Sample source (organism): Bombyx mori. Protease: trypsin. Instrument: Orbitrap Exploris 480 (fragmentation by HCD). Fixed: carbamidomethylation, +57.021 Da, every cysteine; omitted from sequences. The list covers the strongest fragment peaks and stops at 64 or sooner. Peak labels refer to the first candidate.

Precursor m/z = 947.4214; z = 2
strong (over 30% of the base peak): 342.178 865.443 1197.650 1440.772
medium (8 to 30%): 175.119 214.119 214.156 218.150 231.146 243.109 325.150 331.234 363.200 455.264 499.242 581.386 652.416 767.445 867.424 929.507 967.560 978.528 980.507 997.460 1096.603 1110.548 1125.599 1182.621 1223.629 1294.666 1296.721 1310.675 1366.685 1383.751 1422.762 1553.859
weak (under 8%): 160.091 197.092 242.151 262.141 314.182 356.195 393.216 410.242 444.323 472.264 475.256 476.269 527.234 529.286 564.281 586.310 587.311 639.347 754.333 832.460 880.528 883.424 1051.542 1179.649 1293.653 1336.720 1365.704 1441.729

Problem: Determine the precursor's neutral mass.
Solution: Taking the proton mass 1.00728 off the m/z and then multiplying by 2 gives 1892.828 Da.

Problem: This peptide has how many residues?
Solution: It contains 16 residues.

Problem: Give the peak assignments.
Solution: 175.12 y1; 363.20 y3; 639.35 y5; 865.44 y7; 978.53 y8; 1125.60 y9; 1182.62 y10; 1293.65 y11-NH3; 1310.68 y11

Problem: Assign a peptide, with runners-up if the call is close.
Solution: SSM[+15.9949]DM[+15.9949]QGFIPEYLSTR (99%)
Another precursor seems to contribute: VNQIGSVTESIDAHLLAK/2 at m/z 948.02, with 214.12 b2; 218.15 y2; 331.23 y3; 342.18 b3; 455.26 b4; 652.42 y6; 767.45 y7; 880.53 y8; 967.56 y9; 1096.60 y10; 1197.65 y11; 1296.72 y12; 1383.75 y13; 1440.77 y14; 1553.86 y15